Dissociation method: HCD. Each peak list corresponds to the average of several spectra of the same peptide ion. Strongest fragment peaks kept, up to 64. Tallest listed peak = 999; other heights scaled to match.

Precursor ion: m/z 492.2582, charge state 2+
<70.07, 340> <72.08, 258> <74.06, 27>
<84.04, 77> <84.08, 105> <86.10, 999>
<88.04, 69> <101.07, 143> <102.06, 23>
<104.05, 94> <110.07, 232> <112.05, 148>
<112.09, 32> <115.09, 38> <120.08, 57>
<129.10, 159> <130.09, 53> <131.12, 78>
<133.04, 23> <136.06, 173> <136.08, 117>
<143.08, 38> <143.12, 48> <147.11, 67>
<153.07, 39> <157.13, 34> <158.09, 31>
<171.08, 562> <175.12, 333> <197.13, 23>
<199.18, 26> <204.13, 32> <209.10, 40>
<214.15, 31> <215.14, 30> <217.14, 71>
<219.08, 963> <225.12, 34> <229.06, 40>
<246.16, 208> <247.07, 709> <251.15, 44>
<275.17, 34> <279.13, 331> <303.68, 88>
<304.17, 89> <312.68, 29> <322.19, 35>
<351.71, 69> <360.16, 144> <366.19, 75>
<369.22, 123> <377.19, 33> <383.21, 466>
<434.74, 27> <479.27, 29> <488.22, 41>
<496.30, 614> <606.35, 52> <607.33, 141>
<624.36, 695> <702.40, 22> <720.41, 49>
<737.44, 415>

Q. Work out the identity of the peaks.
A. 84.04 = Imm-Q-NH3, 86.10 = Imm-L/I, 88.04 = a1, 101.07 = Imm-Q, 104.05 = Imm-M, 110.07 = Imm-H, 112.09 = Imm-R-NH3, 158.09 = y1-NH3, 175.12 = y1, 209.10 = HA internal, 219.08 = a2, 229.06 = b2-H2O, 246.16 = y2, 247.07 = b2, 251.15 = IH internal, 304.17 = y5-NH3 2+, 312.68 = y5 2+, 322.19 = IHA internal, 360.16 = b3, 366.19 = y3-NH3, 369.22 = y6 2+, 383.21 = y3, 434.74 = y7 2+, 479.27 = y4-NH3, 488.22 = b4, 496.30 = y4, 607.33 = y5-NH3, 624.36 = y5, 720.41 = y6-NH3, 737.44 = y6

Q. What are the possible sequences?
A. DMLQIHAR (confident)